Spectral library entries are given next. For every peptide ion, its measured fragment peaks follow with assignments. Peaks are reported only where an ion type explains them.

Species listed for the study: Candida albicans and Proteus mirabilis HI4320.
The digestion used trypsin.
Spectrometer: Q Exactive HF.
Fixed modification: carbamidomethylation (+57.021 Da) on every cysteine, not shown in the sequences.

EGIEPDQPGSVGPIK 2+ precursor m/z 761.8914
127.087;4(PG-CO internal) 129.103;6(y1-H2O) 130.087;6(y1-NH3) 143.118;10(GI-CO internal)
147.113;11(y1) 155.081;6(PG internal) 159.077;4(a2) 169.061;17(b2-H2O)
171.113;6(GI internal) 183.150;7(PI-CO internal) 185.093;4(PD-CO internal) 187.072;47(b2)
211.144;8(PI internal) 213.087;16(PD internal) 215.139;3(IE-CO internal) 224.105;2(PGS-H2O internal)
242.113;3(PGS internal) 243.135;10(IE internal) 244.094;7(DQ internal) 254.150;37(VGP internal)
260.198;3(y2) 268.167;4(GPI internal) 272.162;11(a3) 282.146;14(b3-H2O)
300.155;23(b3) 339.240;3(y3-H2O) 341.145;38(PDQ internal) 341.183;3(PGSV internal)
357.250;15(y3) 396.262;2(y4-H2O) 398.205;3(PGSVG internal) 401.202;4(a4)
411.188;3(b4-H2O) 414.272;59(y4) 429.200;6(b4) 513.340;18(y5)
547.795;2(y11^2) 582.254;4(PDQPGS internal) 600.372;8(y6) 657.395;10(y7)
736.436;6(y8-H2O) 754.446;100(y8) 864.492;4(y9-H2O) 865.480;22(y9-NH3)
882.510;8(y9) 997.535;12(y10) 1076.574;2(y11-H2O) 1094.586;49(y11)
1205.611;5(y12-H2O) 1223.624;4(y12)
Certainty: 99%

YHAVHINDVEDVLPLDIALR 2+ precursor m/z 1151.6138
136.075;6(immonium Y) 158.092;4(y1-NH3) 175.119;23(y1) 209.103;7(HA internal)
223.156;17(HI-CO internal) 228.136;5(IN internal) 237.134;12(VH internal) 251.150;12(HI internal)
271.173;4(y2-NH3) 273.133;8(a2) 288.204;5(y2) 301.129;79(b2)
308.173;28(HAV internal) 326.170;10(PLD internal) 350.219;5(VHI internal) 354.154;6(b3-H2O)
359.239;10(y3) 372.166;100(b3) 421.258;6(AVHI internal) 439.257;4(LPLD internal)
443.241;11(a4) 445.232;5(HAVH internal) 471.234;29(b4) 472.323;87(y4)
480.219;10(HIND internal) 510.295;5(PLDIA internal) 580.298;24(a5) 608.294;27(b5)
693.385;8(a6) 721.376;16(b6) 797.490;34(y7) 835.405;5(b7)
910.574;16(y8) 950.438;6(b8) 1009.639;31(y9) 1049.501;4(b9)
1124.654;15(y10) 1253.700;12(y11) 1293.578;4(b11) 1352.754;15(y12)
1467.792;8(y13) 1581.849;26(y14) 1694.912;20(y15) 1832.003;17(y16)
Certainty: 99%